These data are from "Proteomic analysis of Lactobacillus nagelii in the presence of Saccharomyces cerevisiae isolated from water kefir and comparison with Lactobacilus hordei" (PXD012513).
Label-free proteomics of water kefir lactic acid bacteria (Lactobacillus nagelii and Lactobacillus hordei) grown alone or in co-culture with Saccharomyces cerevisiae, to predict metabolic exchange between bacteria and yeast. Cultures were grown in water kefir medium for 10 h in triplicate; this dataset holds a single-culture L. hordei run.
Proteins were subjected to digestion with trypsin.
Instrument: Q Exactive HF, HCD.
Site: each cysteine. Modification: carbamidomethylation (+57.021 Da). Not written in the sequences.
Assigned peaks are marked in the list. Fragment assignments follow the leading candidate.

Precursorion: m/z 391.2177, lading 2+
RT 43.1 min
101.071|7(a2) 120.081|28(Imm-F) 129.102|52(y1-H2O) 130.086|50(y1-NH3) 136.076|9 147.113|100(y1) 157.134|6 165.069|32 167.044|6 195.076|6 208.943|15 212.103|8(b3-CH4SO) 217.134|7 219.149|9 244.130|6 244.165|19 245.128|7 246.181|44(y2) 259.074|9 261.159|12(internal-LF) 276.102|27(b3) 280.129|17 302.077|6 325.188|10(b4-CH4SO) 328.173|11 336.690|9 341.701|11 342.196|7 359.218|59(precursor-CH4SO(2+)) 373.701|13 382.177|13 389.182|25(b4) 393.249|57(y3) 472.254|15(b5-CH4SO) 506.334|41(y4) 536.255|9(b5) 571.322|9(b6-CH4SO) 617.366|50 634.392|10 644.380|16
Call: AGM(+15.99)LFVK
Reliability: very high
Alternatives: nothing close
Mods: oxidation on M3
Chemical formula: C36H60N8O9S
Calculated mass: 780.4204 Da
Share of listed intensity explained: 65%
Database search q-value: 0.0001
Taxon: Liquorilactobacillus hordei
Precursor neutral mass: 780.421 Da